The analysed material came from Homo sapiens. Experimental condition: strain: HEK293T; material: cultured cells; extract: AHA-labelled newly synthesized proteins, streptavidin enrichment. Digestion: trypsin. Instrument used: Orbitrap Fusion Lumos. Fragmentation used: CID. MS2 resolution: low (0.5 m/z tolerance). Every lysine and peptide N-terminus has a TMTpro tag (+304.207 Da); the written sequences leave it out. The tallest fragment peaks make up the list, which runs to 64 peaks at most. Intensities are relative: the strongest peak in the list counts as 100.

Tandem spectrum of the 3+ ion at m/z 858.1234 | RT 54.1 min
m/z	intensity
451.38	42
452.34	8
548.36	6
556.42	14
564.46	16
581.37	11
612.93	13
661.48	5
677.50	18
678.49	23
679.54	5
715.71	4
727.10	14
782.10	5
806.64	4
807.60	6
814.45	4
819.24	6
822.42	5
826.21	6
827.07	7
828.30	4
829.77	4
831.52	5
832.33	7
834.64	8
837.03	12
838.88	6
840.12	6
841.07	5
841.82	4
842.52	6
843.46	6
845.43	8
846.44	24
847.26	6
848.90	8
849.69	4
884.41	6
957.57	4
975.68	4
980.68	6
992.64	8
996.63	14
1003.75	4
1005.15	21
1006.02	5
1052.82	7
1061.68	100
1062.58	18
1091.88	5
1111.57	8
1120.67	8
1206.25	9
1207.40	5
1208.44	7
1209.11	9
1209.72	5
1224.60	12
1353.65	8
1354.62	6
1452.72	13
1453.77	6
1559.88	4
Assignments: 451.38 is y(1) +K; 564.46 is y(2) +L; 678.49 is y(3) +N; 806.64 is y(4) +Q; 992.64 is y(6) +EG; 1120.67 is y(7) +Q; 996.63 is y(15)²⁺; 581.37 is b(2) +FE; 980.68 is b(6); 1111.57 is b(7) +M; 556.42 is b(7)²⁺; 1224.60 is b(8) +I; 612.93 is b(8)²⁺; 1353.65 is b(9) +E; 677.50 is b(9)²⁺; 1452.72 is b(10) +V; 727.10 is b(10)²⁺; 1005.15 is b(15)²⁺; 661.48 is y(3)-NH3; 975.68 is y(6)-NH3; 846.44 is b(12)-H2O²⁺; 679.54 is y(3) isotope; 1354.62 is b(9) isotope; 1453.77 is b(10) isotope
Sequence: FEPSSQMIEVQEGQNLK (99%)
Modified residues: only the fixed ones; Chemical formula: C100[13C]14H184N24[15N]4O36S; Theoretical neutral mass: 2571.3500 Da; Mass error: -0.6 ppm; Observed mass: 2571.348 Da; Order taken from the database: F1-E2, P3-Q6, E12-G13